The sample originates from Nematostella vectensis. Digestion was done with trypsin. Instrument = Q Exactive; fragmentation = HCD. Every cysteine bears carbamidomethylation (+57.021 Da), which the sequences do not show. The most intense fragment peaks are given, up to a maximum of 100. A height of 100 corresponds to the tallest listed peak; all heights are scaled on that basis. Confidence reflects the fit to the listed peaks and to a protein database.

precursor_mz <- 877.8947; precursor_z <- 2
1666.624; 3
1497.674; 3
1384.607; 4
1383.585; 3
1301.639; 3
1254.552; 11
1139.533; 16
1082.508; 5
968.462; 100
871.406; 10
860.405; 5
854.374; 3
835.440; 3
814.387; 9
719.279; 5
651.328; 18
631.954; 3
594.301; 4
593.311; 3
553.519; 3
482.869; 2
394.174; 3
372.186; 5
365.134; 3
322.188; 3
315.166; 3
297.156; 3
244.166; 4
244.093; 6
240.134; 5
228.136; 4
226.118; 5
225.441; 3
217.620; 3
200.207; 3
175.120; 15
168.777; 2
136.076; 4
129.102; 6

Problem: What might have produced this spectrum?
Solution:
- GSINEDGNPGYGGSQFR (99%)

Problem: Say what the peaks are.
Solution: 136.076 (imm Y); 175.120 (y(1)+); 228.136 (int. IN); 240.134 (b(3)-H2O+); 244.093 (int. NE); 297.156 (int. SIN-H2O); 315.166 (int. SIN); 322.188 (y(2)+); 372.186 (b(4)+); 594.301 (y(5)+); 651.328 (y(6)+); 814.387 (y(7)+); 854.374 (y(8)-NH3+); 871.406 (y(8)+); 968.462 (y(9)+); 1082.508 (y(10)+); 1139.533 (y(11)+); 1254.552 (y(12)+); 1383.585 (y(13)+)

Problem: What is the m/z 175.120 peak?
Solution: The ion y(1)+ gives the peak at m/z 175.120; it corresponds to the last residue (R), charge 1+.

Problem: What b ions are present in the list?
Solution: b4.

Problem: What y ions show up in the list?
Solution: y1, y2, y5, y6, y7, y8, y9, y10, y11, y12 and y13.

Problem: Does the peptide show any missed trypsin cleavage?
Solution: Zero missed sites.